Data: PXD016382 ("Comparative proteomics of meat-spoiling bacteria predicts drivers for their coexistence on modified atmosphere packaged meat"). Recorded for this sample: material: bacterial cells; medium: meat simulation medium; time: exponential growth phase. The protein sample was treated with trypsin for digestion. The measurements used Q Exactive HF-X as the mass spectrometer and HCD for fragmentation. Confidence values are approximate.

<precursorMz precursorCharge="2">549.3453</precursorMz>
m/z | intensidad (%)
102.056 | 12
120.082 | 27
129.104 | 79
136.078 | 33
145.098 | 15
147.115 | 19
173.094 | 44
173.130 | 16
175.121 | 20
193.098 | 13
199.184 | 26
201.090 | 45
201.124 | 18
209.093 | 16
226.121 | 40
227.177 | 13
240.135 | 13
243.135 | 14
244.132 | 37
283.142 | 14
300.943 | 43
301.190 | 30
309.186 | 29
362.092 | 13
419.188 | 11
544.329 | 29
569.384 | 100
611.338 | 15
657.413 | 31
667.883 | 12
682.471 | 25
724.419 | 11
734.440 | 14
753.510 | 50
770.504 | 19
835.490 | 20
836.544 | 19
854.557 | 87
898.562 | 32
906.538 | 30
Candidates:
* DKTALPALLR | firm, 99%
Modifications: none
Calculated mass: 1096.6604 Da
Mass error: +14.2 ppm
Matched intensity: 39%
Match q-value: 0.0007
Measured neutral mass: 1096.676 Da
Peak labels:
175.121 → y1
226.121 → b2-H2O
244.132 → b2
301.190 → int(KTA)
569.384 → y5
682.471 → y6
753.510 → y7
836.544 → y8-H2O
854.557 → y8
906.538 → b9-NH3